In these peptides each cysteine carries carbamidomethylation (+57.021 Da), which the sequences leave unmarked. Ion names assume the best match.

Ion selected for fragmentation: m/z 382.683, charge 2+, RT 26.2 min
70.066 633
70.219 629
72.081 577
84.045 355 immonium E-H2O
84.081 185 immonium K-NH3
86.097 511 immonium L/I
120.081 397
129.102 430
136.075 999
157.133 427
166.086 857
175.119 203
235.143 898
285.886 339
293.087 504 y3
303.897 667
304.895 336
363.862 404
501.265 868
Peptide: KTLEGGC - 60%
Observed mass: 763.351 Da

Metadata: Sampled organism(s): Homo sapiens. Recorded for this sample: strain: MiaPaCa-2; material: cell lysate immunoprecipitate; treatment: glucose starvation; time: 24 h; extract: anti-GFP immunoprecipitation (GFP-Trap). The sample was digested using trypsin. Tandem mass spectra were obtained on Q Exactive Plus by means of HCD fragmentation.